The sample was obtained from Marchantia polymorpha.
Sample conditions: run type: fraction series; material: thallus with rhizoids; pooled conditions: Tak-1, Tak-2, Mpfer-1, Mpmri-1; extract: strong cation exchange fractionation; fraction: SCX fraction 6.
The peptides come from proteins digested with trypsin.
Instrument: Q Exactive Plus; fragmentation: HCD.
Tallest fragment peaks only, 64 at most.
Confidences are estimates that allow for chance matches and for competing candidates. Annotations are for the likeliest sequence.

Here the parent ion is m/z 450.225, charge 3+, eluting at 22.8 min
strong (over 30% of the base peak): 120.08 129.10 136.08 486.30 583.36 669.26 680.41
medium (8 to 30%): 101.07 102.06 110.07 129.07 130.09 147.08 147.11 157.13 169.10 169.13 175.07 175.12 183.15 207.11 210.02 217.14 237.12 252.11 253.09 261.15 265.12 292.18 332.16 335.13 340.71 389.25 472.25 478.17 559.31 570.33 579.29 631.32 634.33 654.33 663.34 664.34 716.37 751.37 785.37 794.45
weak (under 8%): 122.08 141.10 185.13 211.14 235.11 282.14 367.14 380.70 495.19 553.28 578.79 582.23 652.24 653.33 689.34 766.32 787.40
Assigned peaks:
  175.12 y1 +R
  389.25 y3 +LT
  486.30 y4 +P
  583.36 y5 +P
  292.18 y5^2+
  680.41 y6 +P
  340.71 y6^2+
  794.45 y7 +N
  631.32 y11^2+
  175.07 b2 +SS
  669.26 b6
  335.13 b6^2+
  766.32 b7 +P
  578.79 y10-H2O^2+
  579.29 y10-NH3^2+
  652.24 b6-NH3
  147.08 a2
  183.15 internal PL-CO
  211.14 internal PL
  252.11 internal HN
  253.09 internal DH
  367.14 internal DHN
  495.19 internal QDHN
  101.07 imm(Q)
  110.07 imm(H)
Best candidate: SSQDHNPPPLTR
ID confidence: 99%
Mods: none; Chemical formula: C56H89N19O20; Calculated monoisotopic mass: 1347.6531 Da; Intensity explained: 47%; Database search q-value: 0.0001; Neutral mass: 1347.653 Da; Residues whose order the peaks leave open: Q3-H5, L10-T11